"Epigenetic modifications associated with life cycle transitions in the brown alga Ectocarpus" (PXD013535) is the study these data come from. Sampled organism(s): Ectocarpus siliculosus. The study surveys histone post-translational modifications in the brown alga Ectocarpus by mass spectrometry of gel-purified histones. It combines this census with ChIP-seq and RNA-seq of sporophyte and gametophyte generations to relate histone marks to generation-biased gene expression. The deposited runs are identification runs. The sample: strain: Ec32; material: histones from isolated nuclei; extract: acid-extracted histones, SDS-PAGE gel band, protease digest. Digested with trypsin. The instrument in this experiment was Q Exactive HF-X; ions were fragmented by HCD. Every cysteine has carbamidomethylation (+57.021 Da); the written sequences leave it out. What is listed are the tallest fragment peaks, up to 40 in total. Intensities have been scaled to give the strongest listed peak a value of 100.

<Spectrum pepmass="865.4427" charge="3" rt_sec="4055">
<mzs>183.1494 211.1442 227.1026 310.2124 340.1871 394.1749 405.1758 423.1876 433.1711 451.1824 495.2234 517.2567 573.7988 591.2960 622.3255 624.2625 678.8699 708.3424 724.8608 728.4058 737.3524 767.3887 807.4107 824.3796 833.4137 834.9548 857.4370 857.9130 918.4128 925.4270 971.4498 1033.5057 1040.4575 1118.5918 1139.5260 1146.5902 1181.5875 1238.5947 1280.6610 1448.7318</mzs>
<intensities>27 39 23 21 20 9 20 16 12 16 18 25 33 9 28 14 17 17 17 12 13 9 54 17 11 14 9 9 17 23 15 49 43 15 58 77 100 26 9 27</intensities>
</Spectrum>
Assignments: 394.1749 y3, 495.2234 y4, 624.2625 y5, 737.3524 y6, 824.3796 y7, 925.4270 y8, 1040.4575 y9, 1139.5260 y10, 1238.5947 y11, 1448.7318 y13, 708.3424 b6, 807.4107 b7, 1033.5057 b9, 517.2567 b9++, 1146.5902 b10, 573.7988 b10++, 622.3255 b11++, 678.8699 b12++, 728.4058 b13++, 1118.5918 a10, 183.1494 internal LP-CO, 211.1442 internal LP, 227.1026 internal PE, 310.2124 internal PLV, 340.1871 internal PEL
Candidate sequences:
  GHRVEEVPELPLVVDTSLETCSK (confident)
Modified residues: only the fixed ones
Formula: C111H184N30O39S
Calculated mass: 2593.3058 Da
Backbone bonds with an ion: 14 of 22
Source protein: Large ribosomal subunit protein uL4 C-terminal domain-containing protein (Esi_0454_0002, D7G1N6)
Protein positions: 139-161
Taxon: Ectocarpus siliculosus